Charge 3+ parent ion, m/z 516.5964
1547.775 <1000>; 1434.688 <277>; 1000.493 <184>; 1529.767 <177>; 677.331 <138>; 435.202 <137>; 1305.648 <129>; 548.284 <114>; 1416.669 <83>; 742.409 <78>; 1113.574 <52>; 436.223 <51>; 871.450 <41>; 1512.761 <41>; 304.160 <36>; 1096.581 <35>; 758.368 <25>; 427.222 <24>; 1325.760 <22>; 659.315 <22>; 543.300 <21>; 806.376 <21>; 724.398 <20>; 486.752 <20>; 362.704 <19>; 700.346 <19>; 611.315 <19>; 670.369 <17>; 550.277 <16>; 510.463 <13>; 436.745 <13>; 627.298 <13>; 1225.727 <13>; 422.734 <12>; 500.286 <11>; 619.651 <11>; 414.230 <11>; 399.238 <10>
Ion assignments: y2 = 304.160, y3 = 435.202, y4 = 548.284, y5 = 677.331, y6 = 806.376, y9 = 1305.648, y10 = 1434.688, b3 = 399.238, b5 = 742.409, b6 = 871.450, b6 2+ = 436.223, b7 = 1000.493, b8 = 1113.574, y5-H2O = 659.315, y10-H2O = 1416.669, b5-H2O = 724.398, b5-H2O 2+ = 362.704, b6-H2O 2+ = 427.222, parent = 1547.775, internal REK[hydroxyisobutyryl] = 500.286
Putative IDs:
#1 IEREK[hydroxyisobutyryl]EELMER: 0.90
Elemental formula: C64H110N18O24S | Calculated monoisotopic mass: 1546.7661 Da | Mass error: +0.8 ppm | Bonds covered: 8 of 10 | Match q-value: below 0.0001

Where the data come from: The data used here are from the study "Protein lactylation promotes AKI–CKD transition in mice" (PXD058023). Species: Mus musculus. Proteins were proteolysed with trypsin. The mass spectrometer was timsTOF Pro. Fragments with a clear isotope pattern were recalculated as singly charged ions.